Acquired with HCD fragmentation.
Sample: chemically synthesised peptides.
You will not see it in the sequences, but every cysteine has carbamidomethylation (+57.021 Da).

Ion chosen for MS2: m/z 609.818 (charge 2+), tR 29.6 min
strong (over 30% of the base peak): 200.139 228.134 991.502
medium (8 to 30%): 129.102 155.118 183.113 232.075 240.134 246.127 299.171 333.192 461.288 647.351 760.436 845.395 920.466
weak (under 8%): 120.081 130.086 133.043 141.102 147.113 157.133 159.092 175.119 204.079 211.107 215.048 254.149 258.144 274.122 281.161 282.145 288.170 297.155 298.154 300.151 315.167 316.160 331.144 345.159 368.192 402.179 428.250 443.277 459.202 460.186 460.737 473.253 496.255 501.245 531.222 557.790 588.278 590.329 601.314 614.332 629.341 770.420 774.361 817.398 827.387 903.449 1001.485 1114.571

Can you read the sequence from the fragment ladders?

Taking the precursor at m/z 609.818 with its charge of 2+, we get a neutral mass of 1217.621 Da.

Reading from the C-terminal end, the y series starts at water plus a proton (19.018):
y1 147.113: +128.095 = K
y2 333.192: +186.079 = W
y3 461.288: +128.096 = K
y4 590.329: +129.041 = E
y5 647.351: +57.022 = G
y6 760.436: +113.085 = L/I
y7 920.466: +160.030 = C(+57.02)
y8 991.502: +71.036 = A
From: last y ion; to: whole peptide (MH+); difference: 227.13 = perhaps A + R, or L/I + N, or Q + V (order unknown)

Reading the b ions from the N-terminus, with a proton (1.007) as the start:
b2 228.134: +227.127 = perhaps A + R, or L/I + N, or Q + V (order unknown)
b3 299.171: +71.037 = A
b4 459.202: +160.031 = C(+57.02)

Putting the steps together: [227.127 Da]ACLGEKWK. This is not a full sequence. L = Leu or Ile.

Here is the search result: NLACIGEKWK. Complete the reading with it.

227.127: NL, 227.127 by calculation
Total: 1217.623 Da calculated, 1217.621 Da from the precursor.

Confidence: secure
What each peak is: 129.102 (y1-H2O) | 130.086 (y1-NH3) | 133.043 (immonium C(cam)) | 147.113 (y1) | 159.092 (immonium W) | 200.139 (a2) | 204.079 (internal-AC-CO) | 211.107 (b2-NH3) | 228.134 (b2) | 232.075 (internal-AC) | 240.134 (internal-EK-H2O) | 246.127 (internal-CI-CO) | 258.144 (internal-EK) | 274.122 (internal-CI) | 281.161 (b3-H2O) | 282.145 (b3-NH3) | 297.155 (internal-GEK-H2O) | 299.171 (b3) | 315.167 (internal-GEK) | 331.144 (internal-CIG) | 333.192 (y2) | 345.159 (internal-LAC) | 402.179 (internal-ACIG) | 428.250 (internal-IGEK) | 443.277 (y3-H2O) | 459.202 (b4) | 460.186 (internal-CIGE) | 460.737 (y7++) | 461.288 (y3) | 496.255 (y8++) | 501.245 (internal-GEKW) | 590.329 (y4) | 629.341 (y5-H2O) | 647.351 (y5) | 760.436 (y6) | 920.466 (y7) | 991.502 (y8)